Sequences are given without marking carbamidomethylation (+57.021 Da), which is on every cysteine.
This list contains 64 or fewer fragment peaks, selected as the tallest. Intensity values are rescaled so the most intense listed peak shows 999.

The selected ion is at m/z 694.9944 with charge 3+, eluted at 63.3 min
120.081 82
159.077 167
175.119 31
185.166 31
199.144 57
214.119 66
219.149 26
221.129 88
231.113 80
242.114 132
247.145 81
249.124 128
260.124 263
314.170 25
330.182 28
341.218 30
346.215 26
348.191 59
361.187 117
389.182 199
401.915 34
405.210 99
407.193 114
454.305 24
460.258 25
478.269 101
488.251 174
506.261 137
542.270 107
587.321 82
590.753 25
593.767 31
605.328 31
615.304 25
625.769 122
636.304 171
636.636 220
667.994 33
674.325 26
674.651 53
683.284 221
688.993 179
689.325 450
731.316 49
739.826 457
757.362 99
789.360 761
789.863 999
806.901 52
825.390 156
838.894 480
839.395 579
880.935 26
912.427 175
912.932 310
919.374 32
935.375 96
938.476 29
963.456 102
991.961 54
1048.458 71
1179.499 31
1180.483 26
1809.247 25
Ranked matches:
1. TGTFVVIDAMLDM[Oxidation]MHTER | 60%
2. TGTFVVIDAMLDMM[Oxidation]HTER | 35%
Protein: Receptor-type tyrosine-protein phosphatase alpha (PTPRA, P18433)
Residues: 449-466
Taxon: Homo sapiens
Observed mass: 2081.961 Da
Fragment ions under the best match: 120.081 (Imm-F); 159.077 (b(2)); 175.119 (y(1)); 199.144 (VV internal); 219.149 (FV-28 internal); 221.129 (TF-28 internal); 231.113 (TF-18 internal); 242.114 (b(3)-18); 247.145 (FV internal); 249.124 (TF internal); 260.124 (b(3)); 330.182 (TFV-18 internal); 346.215 (FVV internal); 348.191 (TFV internal); 389.182 (b(4)-18); 405.210 (y(3)); 407.193 (b(4)); 478.269 (a(5)); 488.251 (b(5)-18); 506.261 (b(5)); 542.270 (y(4)); 587.321 (b(6)-18); 593.767 (y(10)-64^2+); 605.328 (b(6)); 625.769 (y(10)^2+); 683.284 (y(11)^2+); 688.993 (prec-18^3+); 689.325 (prec-17^3+); 731.316 (y(12)-17^2+); 739.826 (y(12)^2+); 757.362 (y(13)-64^2+); 789.360 (y(13)^2+); 789.863 (y(13)^2+ 13C); 806.901 (y(14)-64^2+); 838.894 (y(14)^2+); 839.395 (y(14)^2+ 13C); 912.427 (y(15)^2+); 912.932 (y(15)^2+ 13C); 935.375 (y(7)); 1048.458 (y(8)); 1179.499 (y(9))

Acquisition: Sample species: Homo sapiens. The peptides come from proteins digested with trypsin. MS/MS fragmentation: HCD.